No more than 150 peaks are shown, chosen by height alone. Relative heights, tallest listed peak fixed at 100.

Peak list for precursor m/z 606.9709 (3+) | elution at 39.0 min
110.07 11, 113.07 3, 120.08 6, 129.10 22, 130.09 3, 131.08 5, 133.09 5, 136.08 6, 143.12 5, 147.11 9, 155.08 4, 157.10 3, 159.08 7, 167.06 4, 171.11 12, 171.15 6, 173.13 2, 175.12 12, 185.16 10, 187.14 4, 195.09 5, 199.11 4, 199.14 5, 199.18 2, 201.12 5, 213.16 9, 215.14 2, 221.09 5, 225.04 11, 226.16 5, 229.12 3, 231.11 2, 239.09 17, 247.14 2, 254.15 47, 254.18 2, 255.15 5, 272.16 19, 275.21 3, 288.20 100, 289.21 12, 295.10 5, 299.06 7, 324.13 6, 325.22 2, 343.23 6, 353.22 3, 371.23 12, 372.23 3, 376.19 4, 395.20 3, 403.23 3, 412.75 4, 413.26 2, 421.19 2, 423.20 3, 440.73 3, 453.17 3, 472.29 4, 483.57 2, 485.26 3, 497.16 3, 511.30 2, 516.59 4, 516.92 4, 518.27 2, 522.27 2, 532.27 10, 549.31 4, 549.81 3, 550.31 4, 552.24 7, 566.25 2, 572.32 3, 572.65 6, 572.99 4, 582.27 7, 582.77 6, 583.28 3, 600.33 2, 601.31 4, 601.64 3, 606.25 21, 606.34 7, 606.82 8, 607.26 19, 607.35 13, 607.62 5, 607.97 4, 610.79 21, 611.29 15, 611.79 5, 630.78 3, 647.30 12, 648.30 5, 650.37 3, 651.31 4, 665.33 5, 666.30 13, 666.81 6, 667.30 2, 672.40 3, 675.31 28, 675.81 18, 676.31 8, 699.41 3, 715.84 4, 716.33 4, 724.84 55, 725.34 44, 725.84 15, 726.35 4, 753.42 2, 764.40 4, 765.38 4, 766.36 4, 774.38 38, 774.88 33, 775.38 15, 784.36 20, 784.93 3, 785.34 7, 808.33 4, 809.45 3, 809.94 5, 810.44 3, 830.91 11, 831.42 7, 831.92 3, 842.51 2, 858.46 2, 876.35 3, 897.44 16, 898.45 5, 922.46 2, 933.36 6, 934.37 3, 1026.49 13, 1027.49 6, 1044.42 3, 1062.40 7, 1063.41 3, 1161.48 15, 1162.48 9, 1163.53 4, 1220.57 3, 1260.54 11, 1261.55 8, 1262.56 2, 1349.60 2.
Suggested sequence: GTIVVEGHELHDEDIR
Chance of being right: 99%
Calculated mass: 1817.8908 Da | Bond coverage: 14 of 15 | From protein: Isoleucine--tRNA ligase, cytoplasmic (IARS1, P41252) | Position in protein: 931-946 | Observed mass: 1817.891 Da | Residues whose order the peaks leave open: G1-T2
Peak annotations:
imm(H)	110.07
a2	131.08
b2	159.08
int. VV-CO	171.15
y1	175.12
int. IV-CO	185.16
int. TI-CO	187.14
int. GH	195.09
int. VV	199.14
int. VE-CO	201.12
int. IV	213.16
int. TI	215.14
int. VE	229.12
b3-H2O	254.15
b3-H2O iso1	255.15
b3	272.16
y2	288.20
y2 iso1	289.21
int. EGH	324.13
a4	343.23
b4-H2O	353.22
b4	371.23
b4 iso1	372.23
y3	403.23
int. VEGH	423.20
int. EGHE	453.17
int. HDED	497.16
y13^3	516.59
y13^3 iso1	516.92
y4	532.27
y9^2	582.27
y9^2 iso1	582.77
y9^2 iso2	583.28
y10^2	610.79
y10^2 iso1	611.29
y10^2 iso2	611.79
y5	647.30
y5 iso1	648.30
y11-H2O^2	666.30
y11-H2O^2 iso1	666.81
y11^2	675.31
y11^2 iso1	675.81
y11^2 iso2	676.31
y12-H2O^2	715.84
y12^2	724.84
y12^2 iso1	725.34
y12^2 iso2	725.84
y12^2 iso3	726.35
b14^2	766.36
y13^2	774.38
y13^2 iso1	774.88
y13^2 iso2	775.38
y6	784.36
y14^2	830.91
y7	897.44
y7 iso1	898.45
b9	922.46
y8	1026.49
y8 iso1	1027.49
y10	1220.57
y11	1349.60

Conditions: The sample originates from Homo sapiens. The peptide ions were fragmented by HCD.